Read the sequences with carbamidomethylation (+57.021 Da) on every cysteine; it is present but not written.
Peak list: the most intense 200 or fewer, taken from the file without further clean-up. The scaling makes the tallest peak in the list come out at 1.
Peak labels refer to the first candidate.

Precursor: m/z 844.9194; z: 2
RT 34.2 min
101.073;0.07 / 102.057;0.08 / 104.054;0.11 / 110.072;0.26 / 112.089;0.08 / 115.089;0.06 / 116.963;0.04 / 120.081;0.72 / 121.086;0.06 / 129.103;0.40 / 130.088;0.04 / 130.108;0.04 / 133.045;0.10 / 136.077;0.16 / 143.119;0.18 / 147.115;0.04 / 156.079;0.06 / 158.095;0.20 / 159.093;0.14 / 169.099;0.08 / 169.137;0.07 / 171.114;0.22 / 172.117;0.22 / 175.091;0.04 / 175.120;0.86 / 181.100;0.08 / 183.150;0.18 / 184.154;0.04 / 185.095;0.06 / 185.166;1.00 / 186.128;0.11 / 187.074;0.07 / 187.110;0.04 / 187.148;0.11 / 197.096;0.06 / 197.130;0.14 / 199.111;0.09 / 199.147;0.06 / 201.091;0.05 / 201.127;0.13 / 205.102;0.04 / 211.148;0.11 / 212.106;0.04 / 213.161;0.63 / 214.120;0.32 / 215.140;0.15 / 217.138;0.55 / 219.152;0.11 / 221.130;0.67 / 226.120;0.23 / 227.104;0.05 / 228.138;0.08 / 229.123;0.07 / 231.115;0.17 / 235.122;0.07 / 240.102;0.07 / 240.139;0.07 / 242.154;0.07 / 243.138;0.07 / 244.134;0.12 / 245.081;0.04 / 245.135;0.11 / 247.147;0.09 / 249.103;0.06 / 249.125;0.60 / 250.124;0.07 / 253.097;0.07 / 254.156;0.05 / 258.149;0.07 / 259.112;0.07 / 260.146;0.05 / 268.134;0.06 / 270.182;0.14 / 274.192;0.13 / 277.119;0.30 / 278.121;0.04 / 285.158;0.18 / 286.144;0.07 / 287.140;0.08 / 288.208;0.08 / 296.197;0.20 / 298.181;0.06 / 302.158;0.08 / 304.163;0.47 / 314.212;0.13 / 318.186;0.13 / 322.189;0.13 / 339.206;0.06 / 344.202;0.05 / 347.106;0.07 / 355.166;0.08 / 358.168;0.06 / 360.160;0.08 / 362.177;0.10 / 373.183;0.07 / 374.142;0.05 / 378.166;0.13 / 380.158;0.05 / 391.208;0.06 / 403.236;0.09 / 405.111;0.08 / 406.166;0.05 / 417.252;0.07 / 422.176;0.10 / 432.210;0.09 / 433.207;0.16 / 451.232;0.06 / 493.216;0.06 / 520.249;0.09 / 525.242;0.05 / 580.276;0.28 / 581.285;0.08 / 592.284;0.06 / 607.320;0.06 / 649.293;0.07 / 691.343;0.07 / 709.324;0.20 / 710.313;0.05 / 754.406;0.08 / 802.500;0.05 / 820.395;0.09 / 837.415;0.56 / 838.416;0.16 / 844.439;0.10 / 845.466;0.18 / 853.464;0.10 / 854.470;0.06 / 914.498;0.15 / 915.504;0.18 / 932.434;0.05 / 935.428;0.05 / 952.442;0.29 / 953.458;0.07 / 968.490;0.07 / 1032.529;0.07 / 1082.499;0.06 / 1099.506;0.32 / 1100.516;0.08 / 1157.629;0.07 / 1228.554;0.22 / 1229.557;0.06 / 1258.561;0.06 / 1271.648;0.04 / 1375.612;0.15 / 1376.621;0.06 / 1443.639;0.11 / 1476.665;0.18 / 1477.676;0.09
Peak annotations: 175.12 [y1 +R], 304.16 [y2 +E], 433.21 [y3 +E], 580.28 [y4 +F], 709.32 [y5 +E], 837.42 [y6 +K], 952.44 [y7 +D], 1099.51 [y8 +F], 1228.55 [y9 +E], 1375.61 [y10 +F], 1476.67 [y11 +T], 213.16 [b2 +VI], 314.21 [b3 +T], 158.10 [y1-NH3], 287.14 [y2-NH3], 820.40 [y6-NH3], 296.20 [b3-H2O], 185.17 [a2], 378.17 [int(TFE)], 102.06 [imm E], 112.09 [imm R-NH3], 120.08 [imm F], 121.09 [imm F isotope], 581.29 [y4 isotope], 838.42 [y6 isotope], 1100.52 [y8 isotope], 1229.56 [y9 isotope], 1376.62 [y10 isotope], 1477.68 [y11 isotope]
Match: VITFEFDKEFEER
Confidence: confident, 99%
Modifications: none
Chemical formula: C78H113N17O25
Specificity: one end was not made by the enzyme
Residues whose order the peaks leave open: V1-I2

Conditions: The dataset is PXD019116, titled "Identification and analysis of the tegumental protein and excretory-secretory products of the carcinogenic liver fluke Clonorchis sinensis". Organisms in this study: Rattus norvegicus and Clonorchis sinensis. Proteins in urea lysis buffer were acetone precipitated, reduced, alkylated and trypsin digested, then desalted on Strata X SPE. NanoLC (EASY-nLC 1000, C18) coupled to an LTQ Orbitrap Elite, data-dependent top-20 HCD. Experimental condition: time: adult stage. Proteins were digested with trypsin. Instrument for these spectra: LTQ Orbitrap Elite.